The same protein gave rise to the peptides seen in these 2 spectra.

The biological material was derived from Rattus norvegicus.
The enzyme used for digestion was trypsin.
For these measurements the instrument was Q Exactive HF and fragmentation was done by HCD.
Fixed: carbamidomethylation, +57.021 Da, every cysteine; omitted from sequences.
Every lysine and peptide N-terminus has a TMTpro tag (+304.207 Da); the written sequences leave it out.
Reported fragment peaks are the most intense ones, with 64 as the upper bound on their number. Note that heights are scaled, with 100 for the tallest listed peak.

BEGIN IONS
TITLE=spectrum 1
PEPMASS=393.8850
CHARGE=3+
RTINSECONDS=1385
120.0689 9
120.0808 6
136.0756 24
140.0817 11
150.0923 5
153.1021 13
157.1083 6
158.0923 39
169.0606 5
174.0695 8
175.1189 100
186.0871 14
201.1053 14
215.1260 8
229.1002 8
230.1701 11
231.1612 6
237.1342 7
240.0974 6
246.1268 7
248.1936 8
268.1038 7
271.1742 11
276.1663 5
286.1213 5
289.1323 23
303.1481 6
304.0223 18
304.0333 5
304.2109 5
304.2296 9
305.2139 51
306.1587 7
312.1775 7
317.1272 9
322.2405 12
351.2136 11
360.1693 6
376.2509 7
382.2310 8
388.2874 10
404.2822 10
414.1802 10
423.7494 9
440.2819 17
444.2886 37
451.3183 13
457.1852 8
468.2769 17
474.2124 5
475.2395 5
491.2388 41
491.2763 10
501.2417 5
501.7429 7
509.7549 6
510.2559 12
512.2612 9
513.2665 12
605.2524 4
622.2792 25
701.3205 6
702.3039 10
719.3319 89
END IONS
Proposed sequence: RPMGQMR
Chance of being right: 0.99
Peak assignments:
ion	m/z
y1 +R	175.12
y2 +M	306.16
y4 +GQ	491.24
y5 +M	622.28
y6 +P	719.33
y6++	360.17
b1++ +R	231.16
y1-H2O	157.11
y1-NH3	158.09
y2-NH3	289.13
y4-NH3	474.21
y5-NH3	605.25
y6-NH3	702.30
b2-NH3++	271.17
GQ internal	186.09
PM-CO internal	201.11
PM internal	229.10
PMG internal	286.12
MGQ internal	317.13
PMGQ internal	414.18
tag ion	305.21

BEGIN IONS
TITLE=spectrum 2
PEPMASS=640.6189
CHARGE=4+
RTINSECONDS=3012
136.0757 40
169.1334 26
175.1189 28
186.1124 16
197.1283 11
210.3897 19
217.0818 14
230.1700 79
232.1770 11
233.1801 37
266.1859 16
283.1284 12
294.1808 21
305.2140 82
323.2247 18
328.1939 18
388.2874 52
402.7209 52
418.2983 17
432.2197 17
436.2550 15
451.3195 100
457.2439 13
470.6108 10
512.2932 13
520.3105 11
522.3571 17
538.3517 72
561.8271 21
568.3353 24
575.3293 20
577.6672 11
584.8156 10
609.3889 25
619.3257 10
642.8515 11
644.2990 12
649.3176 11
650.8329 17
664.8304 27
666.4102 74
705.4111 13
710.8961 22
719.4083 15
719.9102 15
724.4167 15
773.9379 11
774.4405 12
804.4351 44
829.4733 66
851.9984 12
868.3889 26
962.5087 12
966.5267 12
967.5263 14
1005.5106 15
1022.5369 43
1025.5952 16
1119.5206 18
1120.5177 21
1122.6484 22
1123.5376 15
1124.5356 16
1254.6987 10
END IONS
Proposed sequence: MRPDNSKPPVYGASK
Chance of being right: 0.99
Peak assignments:
ion	m/z
y1 +K	451.32
y2 +S	538.35
y3 +A	609.39
y4 +G	666.41
y5 +Y	829.47
y7 +PV	1025.60
y8 +P	1122.65
y8++	561.83
b1 +M	436.26
b4 +RPD	804.44
b4++	402.72
b6 +NS	1005.51
b7++ +K	719.41
b8+++ +P	512.29
b10+++ +PV	577.67
b2-NH3	575.33
b7-NH3++	710.90
b12-NH3++	967.53
PV-CO internal	169.13
PV internal	197.13
PPV internal	294.18
PPVY internal	457.24
immonium Y	136.08
tag ion	305.21
b7++ M+1	719.91

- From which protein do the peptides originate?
  Fumarylacetoacetase (Fah, P25093).

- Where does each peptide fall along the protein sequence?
  RPMGQMR (175-181), MRPDNSKPPVYGASK (180-194).

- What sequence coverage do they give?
  The protein has 419 residues and they cover 20 of them (5%).